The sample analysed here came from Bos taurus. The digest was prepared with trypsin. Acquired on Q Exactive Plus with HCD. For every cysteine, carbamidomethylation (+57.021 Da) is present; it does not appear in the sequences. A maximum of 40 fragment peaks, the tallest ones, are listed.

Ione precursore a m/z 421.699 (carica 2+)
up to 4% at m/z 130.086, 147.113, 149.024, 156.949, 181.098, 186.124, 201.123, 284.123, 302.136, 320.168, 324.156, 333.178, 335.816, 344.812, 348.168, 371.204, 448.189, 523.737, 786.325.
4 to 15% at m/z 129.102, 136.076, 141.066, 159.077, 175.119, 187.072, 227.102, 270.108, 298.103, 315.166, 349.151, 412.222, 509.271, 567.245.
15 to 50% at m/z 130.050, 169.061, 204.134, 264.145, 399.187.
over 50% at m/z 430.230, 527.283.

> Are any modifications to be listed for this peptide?
No modification to report.

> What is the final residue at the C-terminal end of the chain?
Lysine (K)

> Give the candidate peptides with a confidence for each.
EGEPPEGK
Match confidence: 99%

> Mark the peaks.
129.102: y1-H2O
130.086: y1-NH3
147.113: y1
159.077: a2
169.061: b2-H2O
186.124: y2-H2O
187.072: b2
204.134: y2
227.102: internal EP
264.145: y5++
284.123: internal GEP
298.103: b3-H2O
315.166: y3-H2O
324.156: internal EPP
333.178: y3
348.168: y7-H2O++
412.222: y4-H2O
430.230: y4
509.271: y5-H2O
527.283: y5

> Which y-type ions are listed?
y1, y2, y3, y4 and y5.

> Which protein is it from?
Filensin (BFSP1, Q06002), residues 600 to 607.

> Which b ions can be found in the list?
b2.